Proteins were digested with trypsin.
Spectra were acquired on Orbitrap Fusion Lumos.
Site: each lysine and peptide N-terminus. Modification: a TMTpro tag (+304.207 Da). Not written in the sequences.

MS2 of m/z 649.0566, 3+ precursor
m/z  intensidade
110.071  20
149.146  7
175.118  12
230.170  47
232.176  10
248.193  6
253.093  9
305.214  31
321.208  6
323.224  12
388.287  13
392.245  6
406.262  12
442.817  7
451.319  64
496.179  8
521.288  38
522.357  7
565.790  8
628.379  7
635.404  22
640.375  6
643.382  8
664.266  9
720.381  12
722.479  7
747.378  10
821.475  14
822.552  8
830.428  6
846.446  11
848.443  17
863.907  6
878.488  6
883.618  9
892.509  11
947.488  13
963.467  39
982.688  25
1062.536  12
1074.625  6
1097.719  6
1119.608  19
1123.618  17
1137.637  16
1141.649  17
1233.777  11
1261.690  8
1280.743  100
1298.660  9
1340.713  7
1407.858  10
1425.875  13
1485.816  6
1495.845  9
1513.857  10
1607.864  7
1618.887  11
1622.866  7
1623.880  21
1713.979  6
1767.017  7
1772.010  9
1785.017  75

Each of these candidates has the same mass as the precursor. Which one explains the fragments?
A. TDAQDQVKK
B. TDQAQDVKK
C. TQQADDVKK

(B)
Tally of matched b and y ions: 8 for A, 10 for B and 8 for C.

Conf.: secure
Fragment ions: 451.319 = y1+, 963.467 = b6+, 521.288 = b2+, 305.214 = tag ion, 982.688 = y3+, 848.443 = b5+, 720.381 = b4+, 1062.536 = b7+, 406.262 = b1+, 883.618 = y2+, 643.382 = precursor-NH3+++, 830.428 = b5-H2O+, 1097.719 = y4+